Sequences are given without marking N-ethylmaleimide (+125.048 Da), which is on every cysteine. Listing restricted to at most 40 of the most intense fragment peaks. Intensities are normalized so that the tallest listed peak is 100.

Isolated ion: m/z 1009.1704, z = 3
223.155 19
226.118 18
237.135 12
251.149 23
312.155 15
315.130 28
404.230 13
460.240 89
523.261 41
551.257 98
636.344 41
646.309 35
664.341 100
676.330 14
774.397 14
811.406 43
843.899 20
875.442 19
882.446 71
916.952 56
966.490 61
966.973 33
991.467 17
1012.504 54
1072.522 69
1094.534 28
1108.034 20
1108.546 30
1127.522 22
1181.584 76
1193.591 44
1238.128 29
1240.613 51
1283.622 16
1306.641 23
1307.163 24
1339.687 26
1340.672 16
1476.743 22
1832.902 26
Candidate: GGAEVHIFAPDVPQMHVIDHTKGEPSEK
How sure: 99%
Mods: none; Formula: C133H205N37O42S; Theoretical neutral mass: 3024.4764 Da; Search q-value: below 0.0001; Measured neutral mass: 3024.489 Da
Annotation: 223.155 = int HI-CO; 226.118 = int PQ; 237.135 = int VH; 251.149 = int HI; 312.155 = int PDV; 315.130 = b4; 460.240 = y4; 523.261 = a6; 551.257 = b6; 636.344 = a7; 646.309 = y6; 664.341 = b7; 774.397 = y7; 811.406 = b8; 843.899 = b16++; 875.442 = y8; 882.446 = b9; 916.952 = y16++; 966.490 = y17++; 1012.504 = y9; 1072.522 = y19++; 1094.534 = b11; 1108.034 = y20++; 1127.522 = y10; 1181.584 = y21++; 1193.591 = b12; 1238.128 = y22++; 1240.613 = y11; 1283.622 = b24++; 1306.641 = y23++; 1339.687 = y12; 1476.743 = y13; 1832.902 = y16

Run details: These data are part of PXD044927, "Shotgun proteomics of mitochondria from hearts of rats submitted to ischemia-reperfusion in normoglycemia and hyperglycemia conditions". Species of origin: Rattus norvegicus. Sample details: material: cardiac mitochondria; treatment: ex vivo ischemia-reperfusion; medium: hyperglycemic Krebs-Henseleit buffer. Peptides were produced with trypsin as the protease. MS used: Q Exactive HF.